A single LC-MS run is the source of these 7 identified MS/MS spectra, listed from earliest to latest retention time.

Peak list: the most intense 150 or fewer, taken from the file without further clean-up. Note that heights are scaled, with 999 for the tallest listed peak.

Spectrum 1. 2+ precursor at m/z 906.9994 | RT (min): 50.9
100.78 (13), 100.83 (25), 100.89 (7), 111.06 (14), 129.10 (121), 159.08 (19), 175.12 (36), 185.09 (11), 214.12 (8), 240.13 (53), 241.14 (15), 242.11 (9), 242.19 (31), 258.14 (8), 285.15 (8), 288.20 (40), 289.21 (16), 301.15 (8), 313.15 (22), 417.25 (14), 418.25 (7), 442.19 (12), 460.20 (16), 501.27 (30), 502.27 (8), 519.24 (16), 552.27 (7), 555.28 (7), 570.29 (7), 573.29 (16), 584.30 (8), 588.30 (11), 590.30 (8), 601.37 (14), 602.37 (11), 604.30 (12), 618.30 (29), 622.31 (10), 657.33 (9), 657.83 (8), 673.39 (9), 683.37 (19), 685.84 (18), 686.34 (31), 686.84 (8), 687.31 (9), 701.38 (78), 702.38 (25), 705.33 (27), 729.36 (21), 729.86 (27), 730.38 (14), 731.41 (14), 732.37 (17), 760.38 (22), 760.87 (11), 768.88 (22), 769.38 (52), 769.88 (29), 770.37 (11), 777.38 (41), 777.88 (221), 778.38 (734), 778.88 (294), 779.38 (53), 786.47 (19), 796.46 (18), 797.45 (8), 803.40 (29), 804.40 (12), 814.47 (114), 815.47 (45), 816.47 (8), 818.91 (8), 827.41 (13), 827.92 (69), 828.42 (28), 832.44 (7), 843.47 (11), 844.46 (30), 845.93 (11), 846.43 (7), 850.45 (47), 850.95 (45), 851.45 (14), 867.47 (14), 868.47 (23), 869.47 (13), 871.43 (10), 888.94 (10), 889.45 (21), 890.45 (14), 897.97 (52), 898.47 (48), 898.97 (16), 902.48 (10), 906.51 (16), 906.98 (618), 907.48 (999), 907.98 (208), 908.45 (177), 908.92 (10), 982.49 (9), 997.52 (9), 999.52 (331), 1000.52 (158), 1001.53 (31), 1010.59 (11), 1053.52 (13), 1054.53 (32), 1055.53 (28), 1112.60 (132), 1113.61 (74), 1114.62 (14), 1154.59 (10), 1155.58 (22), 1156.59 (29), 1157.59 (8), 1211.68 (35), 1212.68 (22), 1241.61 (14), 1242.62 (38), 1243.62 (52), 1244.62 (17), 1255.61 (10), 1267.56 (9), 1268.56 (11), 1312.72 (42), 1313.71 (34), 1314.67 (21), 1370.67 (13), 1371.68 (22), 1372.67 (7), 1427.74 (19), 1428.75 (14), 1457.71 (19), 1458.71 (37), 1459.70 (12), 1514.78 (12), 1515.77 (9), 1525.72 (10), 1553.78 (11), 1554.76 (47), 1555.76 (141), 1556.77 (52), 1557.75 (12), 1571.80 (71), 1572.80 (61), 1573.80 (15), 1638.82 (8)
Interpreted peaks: 175.12 is y1 | 242.19 is b2 | 301.15 is int(QTA) | 501.27 is b5 | 502.27 is b5 isotope | 584.30 is b6-H2O | 604.30 is y5 | 683.37 is b7-H2O | 701.38 is b7 | 702.38 is b7 isotope | 732.37 is y6 | 777.88 is y15-NH3++ | 786.47 is a8 | 796.46 is b8-H2O | 797.45 is b8-NH3 | 803.40 is y7 | 804.40 is y7 isotope | 814.47 is b8 | 815.47 is b8 isotope | 816.47 is b8 2nd isotope | 850.45 is y16++ | 850.95 is y16++ isotope | 851.45 is y16++ 2nd isotope | 902.48 is y8 | 982.49 is y9-NH3 | 999.52 is y9 | 1000.52 is y9 isotope | 1001.53 is y9 2nd isotope | 1010.59 is b10 | 1112.60 is y10 | 1113.61 is y10 isotope | 1114.62 is y10 2nd isotope | 1211.68 is y11 | 1212.68 is y11 isotope | 1312.72 is y12 | 1313.71 is y12 isotope | 1427.74 is y13 | 1428.75 is y13 isotope | 1514.78 is y14 | 1553.78 is y15-H2O | 1554.76 is y15-NH3 | 1571.80 is y15 | 1572.80 is y15 isotope | 1573.80 is y15 2nd isotope
Best match: IKGSDTVLPVAQQTAER
Est. probability: 90%
Lower-ranked matches: none
Monoisotopic mass: 1811.9741 Da
Further peaks fit a co-eluting peptide: ASVPSGASTGEHEALELR, 2+, precursor 905.95. Ions: 159.08 is b2 | 258.14 is b3 | 288.20 is y2 | 417.25 is y3 | 570.29 is b7 | 601.37 is y5 | 867.47 is y7 | 1154.59 is y10 | 1241.61 is y11

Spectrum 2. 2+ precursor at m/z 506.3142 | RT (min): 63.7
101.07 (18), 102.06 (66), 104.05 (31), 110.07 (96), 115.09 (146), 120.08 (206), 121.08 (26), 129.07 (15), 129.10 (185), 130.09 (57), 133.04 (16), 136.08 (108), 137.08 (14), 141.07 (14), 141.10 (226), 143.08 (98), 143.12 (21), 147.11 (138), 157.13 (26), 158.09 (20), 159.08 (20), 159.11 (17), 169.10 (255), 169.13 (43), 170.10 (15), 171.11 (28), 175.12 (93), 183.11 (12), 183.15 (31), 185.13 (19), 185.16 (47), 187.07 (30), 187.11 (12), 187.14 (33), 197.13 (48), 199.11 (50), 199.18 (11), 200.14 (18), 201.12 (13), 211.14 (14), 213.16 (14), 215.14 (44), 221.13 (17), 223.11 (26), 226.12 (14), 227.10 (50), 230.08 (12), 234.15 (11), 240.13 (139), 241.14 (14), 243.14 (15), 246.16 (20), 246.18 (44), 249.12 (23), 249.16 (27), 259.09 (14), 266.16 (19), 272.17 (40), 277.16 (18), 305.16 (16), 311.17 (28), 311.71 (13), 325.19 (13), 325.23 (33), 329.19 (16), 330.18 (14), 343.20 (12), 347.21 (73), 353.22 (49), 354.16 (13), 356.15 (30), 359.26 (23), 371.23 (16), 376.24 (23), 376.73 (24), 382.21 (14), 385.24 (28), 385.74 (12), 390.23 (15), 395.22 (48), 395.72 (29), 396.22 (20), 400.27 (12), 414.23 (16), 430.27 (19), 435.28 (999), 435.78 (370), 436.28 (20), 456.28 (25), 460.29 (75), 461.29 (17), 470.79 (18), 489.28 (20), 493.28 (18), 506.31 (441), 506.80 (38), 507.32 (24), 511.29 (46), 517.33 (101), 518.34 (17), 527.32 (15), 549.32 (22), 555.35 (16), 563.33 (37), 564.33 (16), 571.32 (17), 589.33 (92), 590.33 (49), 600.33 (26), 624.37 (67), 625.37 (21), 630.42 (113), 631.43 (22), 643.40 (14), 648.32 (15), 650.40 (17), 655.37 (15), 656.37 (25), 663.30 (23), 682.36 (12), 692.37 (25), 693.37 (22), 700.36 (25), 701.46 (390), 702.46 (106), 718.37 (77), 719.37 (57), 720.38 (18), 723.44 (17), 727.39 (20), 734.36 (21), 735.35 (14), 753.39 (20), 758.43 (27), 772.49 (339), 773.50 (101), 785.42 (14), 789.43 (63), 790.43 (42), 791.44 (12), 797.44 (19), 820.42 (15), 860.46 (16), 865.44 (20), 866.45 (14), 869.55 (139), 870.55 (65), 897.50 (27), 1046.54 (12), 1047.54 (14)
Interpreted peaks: 115.09 is a2 | 129.10 is y1-H2O | 130.09 is y1-NH3 | 141.07 is int(SA-H2O) | 141.10 is int(AP-CO) | 143.08 is b2 | 147.11 is y1 | 157.13 is int(AI-CO) | 159.08 is int(SA) | 169.10 is int(AP) | 170.10 is int(AP) isotope | 183.11 is int(IS-H2O) | 185.13 is int(AI) | 185.16 is int(LV-CO) | 201.12 is int(IS) | 213.16 is int(LV) | 240.13 is b3 | 241.14 is b3 isotope | 246.18 is y2 | 311.17 is b4 | 343.20 is int(AAIS) | 353.22 is int(PAAI) | 359.26 is y3 | 371.23 is int(SALV) | 382.21 is b5 | 385.24 is int(ISAL) | 435.28 is y9++ | 435.78 is y9++ isotope | 436.28 is y9++ 2nd isotope | 470.79 is y10++ | 506.31 is p++ | 511.29 is int(PAAISA) | 517.33 is y5 | 518.34 is y5 isotope | 630.42 is y6 | 631.43 is y6 isotope | 701.46 is y7 | 702.46 is y7 isotope | 772.49 is y8 | 773.50 is y8 isotope | 869.55 is y9 | 870.55 is y9 isotope
Best match: AAPAAISALVK
Est. probability: 99%
Lower-ranked matches: none
Monoisotopic mass: 1010.6124 Da
Further peaks fit a co-eluting peptide: HKIIGTFEEITAR, 3+, precursor 505.62. Ions: 175.12 is y1 | 246.16 is y2 | 266.16 is b2 | 347.21 is y3 | 460.29 is y4 | 589.33 is y5 | 650.40 is b6 | 718.37 is y6 | 865.44 is y7

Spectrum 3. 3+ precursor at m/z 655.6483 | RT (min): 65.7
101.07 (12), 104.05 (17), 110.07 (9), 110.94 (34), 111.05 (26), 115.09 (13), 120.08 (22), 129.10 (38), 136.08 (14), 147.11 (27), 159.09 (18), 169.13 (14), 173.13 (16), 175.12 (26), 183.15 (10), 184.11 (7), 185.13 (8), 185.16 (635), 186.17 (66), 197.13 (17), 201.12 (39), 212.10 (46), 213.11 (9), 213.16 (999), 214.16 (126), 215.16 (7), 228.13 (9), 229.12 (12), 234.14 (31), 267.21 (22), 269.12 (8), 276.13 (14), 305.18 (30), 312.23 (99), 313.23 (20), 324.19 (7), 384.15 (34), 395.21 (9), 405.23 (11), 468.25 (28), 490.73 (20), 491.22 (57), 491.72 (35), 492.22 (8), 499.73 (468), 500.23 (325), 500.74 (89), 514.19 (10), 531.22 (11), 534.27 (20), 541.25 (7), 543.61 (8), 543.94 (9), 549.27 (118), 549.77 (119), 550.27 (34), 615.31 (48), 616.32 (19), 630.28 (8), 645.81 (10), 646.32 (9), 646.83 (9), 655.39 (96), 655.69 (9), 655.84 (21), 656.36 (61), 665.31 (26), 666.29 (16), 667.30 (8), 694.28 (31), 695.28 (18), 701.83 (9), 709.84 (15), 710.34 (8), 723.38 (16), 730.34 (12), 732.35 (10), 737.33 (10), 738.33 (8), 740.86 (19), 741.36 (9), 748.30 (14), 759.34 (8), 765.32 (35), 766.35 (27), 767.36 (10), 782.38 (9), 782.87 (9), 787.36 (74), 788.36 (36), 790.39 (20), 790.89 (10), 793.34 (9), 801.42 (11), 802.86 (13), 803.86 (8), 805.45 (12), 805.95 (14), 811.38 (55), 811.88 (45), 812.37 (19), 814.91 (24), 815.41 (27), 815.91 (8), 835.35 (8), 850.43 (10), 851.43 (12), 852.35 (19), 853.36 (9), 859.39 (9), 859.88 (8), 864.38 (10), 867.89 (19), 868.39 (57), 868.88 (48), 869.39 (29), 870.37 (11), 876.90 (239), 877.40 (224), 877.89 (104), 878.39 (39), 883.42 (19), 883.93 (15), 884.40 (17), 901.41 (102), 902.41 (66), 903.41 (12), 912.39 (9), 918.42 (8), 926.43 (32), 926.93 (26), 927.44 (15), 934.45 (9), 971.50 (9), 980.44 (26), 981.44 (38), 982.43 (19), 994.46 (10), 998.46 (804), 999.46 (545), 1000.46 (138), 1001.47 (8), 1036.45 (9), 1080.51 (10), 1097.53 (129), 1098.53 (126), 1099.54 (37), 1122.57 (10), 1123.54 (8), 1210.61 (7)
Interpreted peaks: 104.05 is M immonium | 175.12 is y1 | 185.16 is a2 | 186.17 is a2 isotope | 201.12 is int(DL-CO) | 213.16 is b2 | 214.16 is b2 isotope | 229.12 is int(DL) | 405.23 is y3 | 534.27 is y4 | 541.25 is y14+++ | 665.31 is y5 | 766.35 is y6 | 767.36 is y6 isotope | 782.87 is y13++ | 802.86 is y14-NH3++ | 811.38 is y14++ | 811.88 is y14++ isotope | 812.37 is y14++ 2nd isotope | 867.89 is y15-H2O++ | 868.39 is y15-NH3++ | 868.88 is y15-NH3++ isotope | 869.39 is y15-NH3++ 2nd isotope | 876.90 is y15++ | 877.40 is y15++ isotope | 877.89 is y15++ 2nd isotope | 878.39 is y15++ 3rd isotope | 926.43 is y16++ | 926.93 is y16++ isotope | 927.44 is y16++ 2nd isotope | 971.50 is b9 | 994.46 is y8
Best match: LVMGGRDLENNTMEVMR
Est. probability: 99%
Lower-ranked matches: none
Monoisotopic mass: 1963.9278 Da
Further peaks fit a co-eluting peptide: VIVPNGDFYASK, 2+, precursor 655.34. Ions: 147.11 is y1 | 234.14 is y2 | 305.18 is y3 | 312.23 is b3 | 468.25 is y4 | 615.31 is y5 | 730.34 is y6 | 787.36 is y7 | 901.41 is y8 | 998.46 is y9 | 1097.53 is y10 | 1210.61 is y11

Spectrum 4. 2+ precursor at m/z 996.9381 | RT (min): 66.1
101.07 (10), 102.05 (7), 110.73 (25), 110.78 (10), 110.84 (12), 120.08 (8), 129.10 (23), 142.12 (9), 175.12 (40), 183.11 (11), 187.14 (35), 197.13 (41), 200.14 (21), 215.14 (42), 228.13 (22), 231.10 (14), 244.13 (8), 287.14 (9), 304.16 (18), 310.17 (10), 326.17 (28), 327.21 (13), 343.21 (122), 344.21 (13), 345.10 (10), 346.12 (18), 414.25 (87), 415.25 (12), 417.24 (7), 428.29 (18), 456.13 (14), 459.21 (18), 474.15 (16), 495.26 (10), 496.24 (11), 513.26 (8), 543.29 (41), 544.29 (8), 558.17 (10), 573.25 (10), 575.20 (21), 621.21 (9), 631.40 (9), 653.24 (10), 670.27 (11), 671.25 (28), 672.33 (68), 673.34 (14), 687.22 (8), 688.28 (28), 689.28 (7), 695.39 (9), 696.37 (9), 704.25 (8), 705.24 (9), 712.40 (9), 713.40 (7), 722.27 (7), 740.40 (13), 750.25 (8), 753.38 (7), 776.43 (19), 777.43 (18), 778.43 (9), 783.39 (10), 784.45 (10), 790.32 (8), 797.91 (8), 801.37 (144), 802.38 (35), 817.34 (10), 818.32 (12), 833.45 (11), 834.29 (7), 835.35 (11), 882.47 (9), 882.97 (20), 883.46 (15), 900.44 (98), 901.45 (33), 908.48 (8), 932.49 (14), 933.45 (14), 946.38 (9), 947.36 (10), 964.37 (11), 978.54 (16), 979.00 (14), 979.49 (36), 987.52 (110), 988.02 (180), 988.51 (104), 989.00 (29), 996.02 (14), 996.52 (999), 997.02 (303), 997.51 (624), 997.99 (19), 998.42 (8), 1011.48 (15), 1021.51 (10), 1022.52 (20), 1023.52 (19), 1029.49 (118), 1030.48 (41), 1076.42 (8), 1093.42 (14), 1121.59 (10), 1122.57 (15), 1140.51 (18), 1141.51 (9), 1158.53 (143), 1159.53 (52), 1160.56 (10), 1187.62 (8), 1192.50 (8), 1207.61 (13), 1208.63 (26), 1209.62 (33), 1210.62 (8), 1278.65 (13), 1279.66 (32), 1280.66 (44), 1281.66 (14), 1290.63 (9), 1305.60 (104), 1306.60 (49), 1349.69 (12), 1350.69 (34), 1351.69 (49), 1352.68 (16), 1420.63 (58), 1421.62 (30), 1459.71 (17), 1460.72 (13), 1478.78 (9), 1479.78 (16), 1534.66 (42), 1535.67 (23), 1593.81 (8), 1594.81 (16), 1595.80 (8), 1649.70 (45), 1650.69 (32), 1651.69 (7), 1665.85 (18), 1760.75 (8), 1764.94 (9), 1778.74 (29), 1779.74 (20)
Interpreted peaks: 102.05 is E immonium | 120.08 is F immonium | 175.12 is y1 | 187.14 is a2 | 197.13 is b2-H2O | 215.14 is b2 | 231.10 is int(TE) | 326.17 is b3-H2O | 343.21 is y3 | 344.21 is y3 isotope | 345.10 is int(DND) | 346.12 is int(TED) | 414.25 is y4 | 415.25 is y4 isotope | 459.21 is b4 | 474.15 is int(EDND) | 543.29 is y5 | 544.29 is y5 isotope | 573.25 is b5 | 670.27 is b6-H2O | 671.25 is b6-NH3 | 672.33 is y6 | 673.34 is y6 isotope | 688.28 is b6 | 689.28 is b6 isotope | 801.37 is y7 | 802.38 is y7 isotope | 817.34 is b7-H2O | 818.32 is b7-NH3 | 835.35 is b7 | 900.44 is y8 | 901.45 is y8 isotope | 946.38 is b8-H2O | 947.36 is b8-NH3 | 1011.48 is y9-H2O | 1029.49 is y9 | 1030.48 is y9 isotope | 1093.42 is b9 | 1140.51 is y10-H2O | 1141.51 is y10-H2O isotope | 1158.53 is y10 | 1159.53 is y10 isotope | 1192.50 is b10 | 1305.60 is y11 | 1306.60 is y11 isotope | 1420.63 is y12 | 1421.62 is y12 isotope | 1534.66 is y13 | 1535.67 is y13 isotope | 1649.70 is y14 | 1778.74 is y15 | 1779.74 is y15 isotope
Best match: ITEDNDFEEVEEEAPAR
Est. probability: 99%
Lower-ranked matches: none
Monoisotopic mass: 1991.8596 Da
Further peaks fit a co-eluting peptide: QVVADKAASVNMPYVIER, 2+, precursor 995.53. Ions: 228.13 is b2 | 304.16 is y2 | 417.24 is y3 | 513.26 is b5 | 712.40 is b7 | 776.43 is y6 | 1021.51 is y8 | 1207.61 is y10 | 1278.65 is y11 | 1349.69 is y12

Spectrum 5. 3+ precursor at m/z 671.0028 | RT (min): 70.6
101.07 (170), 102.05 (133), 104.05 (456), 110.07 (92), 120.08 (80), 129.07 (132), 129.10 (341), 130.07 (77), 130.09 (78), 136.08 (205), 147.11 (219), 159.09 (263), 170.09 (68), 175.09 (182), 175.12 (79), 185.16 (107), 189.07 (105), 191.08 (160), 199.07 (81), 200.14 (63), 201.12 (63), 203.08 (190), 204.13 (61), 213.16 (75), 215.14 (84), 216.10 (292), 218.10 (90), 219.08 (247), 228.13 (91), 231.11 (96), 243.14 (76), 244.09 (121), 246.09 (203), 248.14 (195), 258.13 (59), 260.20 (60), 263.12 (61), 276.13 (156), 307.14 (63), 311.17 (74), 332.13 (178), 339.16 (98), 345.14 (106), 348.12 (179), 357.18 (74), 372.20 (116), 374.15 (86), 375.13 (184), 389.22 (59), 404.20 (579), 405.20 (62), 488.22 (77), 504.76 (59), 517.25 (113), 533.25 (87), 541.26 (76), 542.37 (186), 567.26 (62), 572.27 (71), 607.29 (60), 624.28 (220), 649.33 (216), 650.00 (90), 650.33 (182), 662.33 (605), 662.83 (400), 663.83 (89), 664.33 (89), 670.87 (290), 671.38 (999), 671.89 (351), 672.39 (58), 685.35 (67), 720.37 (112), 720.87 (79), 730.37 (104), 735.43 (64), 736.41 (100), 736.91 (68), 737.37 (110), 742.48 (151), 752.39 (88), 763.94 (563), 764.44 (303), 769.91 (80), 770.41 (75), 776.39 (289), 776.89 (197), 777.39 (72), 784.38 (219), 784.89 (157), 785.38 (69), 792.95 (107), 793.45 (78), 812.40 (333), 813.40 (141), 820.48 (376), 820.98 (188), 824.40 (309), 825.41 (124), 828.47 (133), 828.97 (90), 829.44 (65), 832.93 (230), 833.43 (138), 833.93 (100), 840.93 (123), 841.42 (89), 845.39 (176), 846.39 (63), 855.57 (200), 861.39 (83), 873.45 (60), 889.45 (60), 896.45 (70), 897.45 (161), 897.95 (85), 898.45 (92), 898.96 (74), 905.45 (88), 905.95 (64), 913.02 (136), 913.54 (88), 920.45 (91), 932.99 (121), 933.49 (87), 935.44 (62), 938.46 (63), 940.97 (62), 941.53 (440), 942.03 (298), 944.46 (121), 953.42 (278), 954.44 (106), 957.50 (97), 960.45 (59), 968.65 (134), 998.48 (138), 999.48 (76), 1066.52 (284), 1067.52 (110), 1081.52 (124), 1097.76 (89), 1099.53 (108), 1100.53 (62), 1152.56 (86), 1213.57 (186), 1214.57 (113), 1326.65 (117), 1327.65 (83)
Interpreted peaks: 101.07 is Q immonium | 102.05 is E immonium | 104.05 is M immonium | 129.10 is y1-H2O | 130.09 is y1-NH3 | 136.08 is Y immonium | 147.11 is y1 | 159.09 is W immonium | 199.07 is b2-NH3 | 216.10 is b2 | 244.09 is int(GGE) | 339.16 is int(EQV-H2O) | 345.14 is b3 | 357.18 is int(EQV) | 375.13 is int(GGEM) | 389.22 is y3-NH3 | 541.26 is y9-H2O++ | 572.27 is b5 | 607.29 is y10++ | 649.33 is y6 | 650.33 is y6 isotope | 685.35 is b6 | 720.37 is y12++ | 720.87 is y12++ isotope | 769.91 is y13++ | 770.41 is y13++ isotope | 812.40 is y7 | 813.40 is y7 isotope | 998.48 is y8 | 999.48 is y8 isotope | 1081.52 is y9-H2O | 1099.53 is y9 | 1100.53 is y9 isotope | 1213.57 is y10 | 1214.57 is y10 isotope | 1326.65 is y11 | 1327.65 is y11 isotope
Best match: TNEQVILNTWYGGEMKK
Est. probability: 99%
Lower-ranked matches: none
Monoisotopic mass: 2009.9881 Da
Further peaks fit a co-eluting peptide: M[Oxidation]AELGTQLAHVDGGVPNMR, 3+, precursor 671.33. Ions: 175.12 is y1 | 219.08 is b2 | 348.12 is b3 | 517.25 is y4 | 730.37 is y7 | 845.39 is y8 | 944.46 is y9 | 1152.56 is y11

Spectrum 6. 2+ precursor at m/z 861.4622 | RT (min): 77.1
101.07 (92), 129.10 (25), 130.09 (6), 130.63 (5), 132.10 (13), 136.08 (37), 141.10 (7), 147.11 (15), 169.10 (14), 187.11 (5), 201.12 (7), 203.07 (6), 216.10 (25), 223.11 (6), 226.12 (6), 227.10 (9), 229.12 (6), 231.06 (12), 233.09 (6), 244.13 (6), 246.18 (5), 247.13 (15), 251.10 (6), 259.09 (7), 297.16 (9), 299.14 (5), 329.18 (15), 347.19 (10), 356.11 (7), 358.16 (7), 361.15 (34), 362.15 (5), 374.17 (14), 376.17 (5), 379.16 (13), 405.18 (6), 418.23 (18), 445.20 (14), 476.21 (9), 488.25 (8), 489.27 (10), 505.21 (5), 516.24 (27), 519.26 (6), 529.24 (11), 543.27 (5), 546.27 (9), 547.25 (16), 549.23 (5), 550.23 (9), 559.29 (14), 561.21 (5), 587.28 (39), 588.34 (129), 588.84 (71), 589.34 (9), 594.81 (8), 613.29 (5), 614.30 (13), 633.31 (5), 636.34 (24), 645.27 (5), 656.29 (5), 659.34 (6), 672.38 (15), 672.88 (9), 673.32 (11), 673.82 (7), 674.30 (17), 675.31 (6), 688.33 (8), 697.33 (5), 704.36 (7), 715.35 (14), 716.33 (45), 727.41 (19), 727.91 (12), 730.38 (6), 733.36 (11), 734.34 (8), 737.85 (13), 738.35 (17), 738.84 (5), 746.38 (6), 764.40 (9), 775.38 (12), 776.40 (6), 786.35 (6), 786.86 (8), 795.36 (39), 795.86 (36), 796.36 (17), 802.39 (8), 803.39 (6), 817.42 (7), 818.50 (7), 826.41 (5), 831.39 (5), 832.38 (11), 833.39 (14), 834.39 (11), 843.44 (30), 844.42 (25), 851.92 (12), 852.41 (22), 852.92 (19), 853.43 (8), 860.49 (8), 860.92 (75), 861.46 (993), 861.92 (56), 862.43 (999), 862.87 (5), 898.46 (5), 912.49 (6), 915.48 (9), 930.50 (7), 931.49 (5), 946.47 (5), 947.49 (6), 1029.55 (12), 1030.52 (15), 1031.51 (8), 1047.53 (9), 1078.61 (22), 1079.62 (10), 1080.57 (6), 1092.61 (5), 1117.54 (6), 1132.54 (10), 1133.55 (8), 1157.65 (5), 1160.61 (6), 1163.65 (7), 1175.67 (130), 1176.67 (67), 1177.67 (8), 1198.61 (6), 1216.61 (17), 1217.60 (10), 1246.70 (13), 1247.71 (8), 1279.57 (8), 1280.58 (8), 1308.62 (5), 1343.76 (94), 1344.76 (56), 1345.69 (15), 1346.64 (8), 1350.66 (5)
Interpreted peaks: 101.07 is Q immonium | 129.10 is y1-H2O | 130.09 is y1-NH3 | 136.08 is Y immonium | 147.11 is y1 | 223.11 is a2 | 233.09 is b2-H2O | 246.18 is y2 | 251.10 is b2 | 297.16 is int(QPA) | 361.15 is b3-H2O | 362.15 is b3-H2O isotope | 379.16 is b3 | 476.21 is b4 | 519.26 is a5 | 529.24 is b5-H2O | 547.25 is b5 | 588.34 is y11++ | 588.84 is y11++ isotope | 589.34 is y11++ 2nd isotope | 659.34 is int(PPYTTV) | 672.38 is y13++ | 672.88 is y13++ isotope | 727.41 is y14-H2O++ | 727.91 is y14-H2O++ isotope | 818.50 is y8 | 861.46 is p++ | 1078.61 is y10 | 1079.62 is y10 isotope | 1157.65 is y11-H2O | 1175.67 is y11 | 1176.67 is y11 isotope | 1177.67 is y11 2nd isotope | 1246.70 is y12 | 1247.71 is y12 isotope | 1343.76 is y13 | 1344.76 is y13 isotope
Best match: YSQPAPPYTTVASIVK
Est. probability: 90%
Lower-ranked matches: none
Monoisotopic mass: 1720.9036 Da
Further peaks fit a co-eluting peptide: DDSDKLKLDSVEEDL, 2+, precursor 860.91. Ions: 132.10 is y1 | 231.06 is b2 | 247.13 is y2 | 376.17 is y3 | 674.30 is b6 | 802.39 is b7 | 915.48 is b8 | 1117.54 is b10 | 1160.61 is y10 | 1216.61 is b11

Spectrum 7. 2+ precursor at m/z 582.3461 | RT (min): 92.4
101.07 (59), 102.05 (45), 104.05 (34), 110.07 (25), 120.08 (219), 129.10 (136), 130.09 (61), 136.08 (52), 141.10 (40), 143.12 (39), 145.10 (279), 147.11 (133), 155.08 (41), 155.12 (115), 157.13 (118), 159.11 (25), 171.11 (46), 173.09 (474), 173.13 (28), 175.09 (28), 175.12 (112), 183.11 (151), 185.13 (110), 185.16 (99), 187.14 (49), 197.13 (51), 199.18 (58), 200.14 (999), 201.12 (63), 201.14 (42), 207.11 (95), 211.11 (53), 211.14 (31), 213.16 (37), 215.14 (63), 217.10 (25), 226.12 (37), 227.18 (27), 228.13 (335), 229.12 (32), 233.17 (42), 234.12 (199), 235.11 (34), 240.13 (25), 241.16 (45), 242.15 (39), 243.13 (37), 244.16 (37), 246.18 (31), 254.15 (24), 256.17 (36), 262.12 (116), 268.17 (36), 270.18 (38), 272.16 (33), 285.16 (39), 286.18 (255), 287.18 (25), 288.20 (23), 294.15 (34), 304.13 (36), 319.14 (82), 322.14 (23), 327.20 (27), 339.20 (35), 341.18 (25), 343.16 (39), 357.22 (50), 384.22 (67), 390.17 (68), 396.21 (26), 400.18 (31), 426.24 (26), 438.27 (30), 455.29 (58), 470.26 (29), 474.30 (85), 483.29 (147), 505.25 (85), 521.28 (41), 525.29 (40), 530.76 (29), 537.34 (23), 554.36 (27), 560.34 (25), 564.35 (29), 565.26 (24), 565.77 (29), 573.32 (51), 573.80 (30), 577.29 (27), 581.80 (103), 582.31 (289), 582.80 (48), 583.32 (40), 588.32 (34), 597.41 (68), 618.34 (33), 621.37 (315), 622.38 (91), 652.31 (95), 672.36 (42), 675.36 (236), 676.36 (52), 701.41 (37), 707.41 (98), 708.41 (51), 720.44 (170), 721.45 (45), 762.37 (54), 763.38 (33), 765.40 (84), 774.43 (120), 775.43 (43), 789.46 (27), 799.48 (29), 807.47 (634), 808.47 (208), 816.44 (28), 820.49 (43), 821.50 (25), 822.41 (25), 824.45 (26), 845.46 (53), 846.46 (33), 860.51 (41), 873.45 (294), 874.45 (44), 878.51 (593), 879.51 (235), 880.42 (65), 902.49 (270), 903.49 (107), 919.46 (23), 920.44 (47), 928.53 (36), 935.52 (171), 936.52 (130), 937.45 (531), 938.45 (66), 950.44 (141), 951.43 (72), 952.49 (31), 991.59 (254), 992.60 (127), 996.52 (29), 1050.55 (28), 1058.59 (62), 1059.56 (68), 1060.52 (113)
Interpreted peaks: 120.08 is F immonium | 145.10 is a2 | 155.08 is b2-H2O | 173.09 is b2 | 175.12 is y1 | 254.15 is int(LAS-H2O) | 256.17 is int(ALA) | 268.17 is b3-H2O | 272.16 is int(LAS) | 286.18 is b3 | 287.18 is b3 isotope | 288.20 is y2 | 339.20 is b4-H2O | 357.22 is b4 | 426.24 is b5-H2O | 474.30 is y4 | 621.37 is y5 | 622.38 is y5 isotope | 720.44 is y6 | 721.45 is y6 isotope | 789.46 is y7-H2O | 807.47 is y7 | 808.47 is y7 isotope | 860.51 is y8-H2O | 878.51 is y8 | 879.51 is y8 isotope | 991.59 is y9 | 992.60 is y9 isotope
Best match: TALASVFSVIR
Est. probability: 90%
Lower-ranked matches: none
Monoisotopic mass: 1162.6710 Da
Further peaks fit a co-eluting peptide: NLGDIMNLM[Oxidation]K, 2+, precursor 582.79. Ions: 147.11 is y1 | 228.13 is b2 | 285.16 is b3 | 294.15 is y2 | 400.18 is b4 | 521.28 is y4 | 652.31 is y5 | 765.40 is y6 | 937.45 is y8

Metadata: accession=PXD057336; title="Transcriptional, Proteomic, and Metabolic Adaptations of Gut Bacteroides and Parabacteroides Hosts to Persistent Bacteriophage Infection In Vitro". Digestion of the proteins employed trypsin. These are HCD spectra acquired on Orbitrap Exploris 480.